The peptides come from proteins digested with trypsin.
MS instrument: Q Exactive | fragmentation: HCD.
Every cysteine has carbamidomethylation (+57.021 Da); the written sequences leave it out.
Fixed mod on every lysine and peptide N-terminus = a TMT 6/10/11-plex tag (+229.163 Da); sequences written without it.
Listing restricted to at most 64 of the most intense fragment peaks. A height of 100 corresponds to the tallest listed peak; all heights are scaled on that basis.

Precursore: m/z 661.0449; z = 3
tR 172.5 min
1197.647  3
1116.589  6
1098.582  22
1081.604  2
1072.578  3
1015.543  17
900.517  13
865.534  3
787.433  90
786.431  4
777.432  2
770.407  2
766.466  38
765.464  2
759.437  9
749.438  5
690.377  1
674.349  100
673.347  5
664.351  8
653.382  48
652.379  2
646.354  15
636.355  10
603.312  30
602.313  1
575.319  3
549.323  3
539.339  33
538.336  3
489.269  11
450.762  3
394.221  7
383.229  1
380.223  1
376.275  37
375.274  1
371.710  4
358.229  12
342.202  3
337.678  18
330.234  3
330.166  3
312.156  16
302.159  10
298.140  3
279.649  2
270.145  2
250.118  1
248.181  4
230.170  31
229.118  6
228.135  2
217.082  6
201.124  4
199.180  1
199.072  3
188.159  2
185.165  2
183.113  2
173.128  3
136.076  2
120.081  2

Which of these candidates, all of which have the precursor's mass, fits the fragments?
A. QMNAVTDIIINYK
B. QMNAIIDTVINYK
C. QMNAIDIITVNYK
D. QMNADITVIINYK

(B)
Matches among the b and y ions: 8 for A, 14 for B, 9 for C and 8 for D.

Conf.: 0.99
Ions assigned: b4 at 674.35, b5 at 787.43, y3 at 653.38, y4 at 766.47, y1 at 376.28, y2 at 539.34, whole tag at 230.17, b3 at 603.31, b8-H2O at 1098.58, b7 at 1015.54, int. IDT-H2O at 312.16, a4 at 646.35, b6 at 900.52, b1 at 358.23, b2 at 489.27, y3-NH3 at 636.36, a5 at 759.44, int. DT at 217.08, int. ID at 229.12, b8 at 1116.59, y4-NH3 at 749.44, int. TV at 201.12, int. DT-H2O at 199.07, a3 at 575.32, int. TV-CO at 173.13, int. IDT at 330.17, int. IID at 342.20, b9-H2O at 1197.65, a1 at 330.23, y5 at 865.53, y7 at 1081.60, int. TV-H2O at 183.11, imm Y at 136.08, b5-NH3 at 770.41, int. IN at 228.14